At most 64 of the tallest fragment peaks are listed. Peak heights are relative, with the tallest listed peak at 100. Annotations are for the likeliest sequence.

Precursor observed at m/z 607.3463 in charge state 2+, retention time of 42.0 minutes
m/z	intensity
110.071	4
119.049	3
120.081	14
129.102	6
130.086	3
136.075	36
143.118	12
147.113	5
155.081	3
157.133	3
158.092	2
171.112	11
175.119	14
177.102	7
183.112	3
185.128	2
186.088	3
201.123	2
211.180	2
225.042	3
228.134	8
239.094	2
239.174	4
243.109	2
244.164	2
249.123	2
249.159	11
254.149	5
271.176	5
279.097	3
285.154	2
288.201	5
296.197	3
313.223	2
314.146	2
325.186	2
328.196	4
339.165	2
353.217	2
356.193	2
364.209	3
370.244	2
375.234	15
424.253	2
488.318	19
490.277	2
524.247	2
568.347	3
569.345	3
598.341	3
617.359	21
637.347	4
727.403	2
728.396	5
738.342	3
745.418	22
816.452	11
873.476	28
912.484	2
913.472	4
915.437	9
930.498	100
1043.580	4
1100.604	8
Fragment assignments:
a_2	143.118
y_1-NH3	158.092
b_2	171.112
y_1	175.119
LS-H2O internal	183.112
GGA internal	186.088
LS internal	201.123
GIG internal	228.134
y_2-NH3	271.176
GIGG internal	285.154
y_2	288.201
GGAQ internal	314.146
y_6-H2O^2	364.209
y_3	375.234
y_4	488.318
parent-H2O^2	598.341
y_5	617.359
y_6-H2O	727.403
y_6-NH3	728.396
y_6	745.418
y_7	816.452
y_8	873.476
y_9-H2O	912.484
y_9-NH3	913.472
y_9	930.498
y_10	1043.580
y_11	1100.604
Possible identities:
1. LGIGGAQELSLR (0.99)
Modifications: none
Chemical formula: C52H92N16O17
Backbone bonds with an ion: 11 of 11
From protein: Phostensin (PPP1R18, Q6NYC8)

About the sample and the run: The sample under study is from Homo sapiens. The digestion used trypsin. The method of fragmentation was HCD.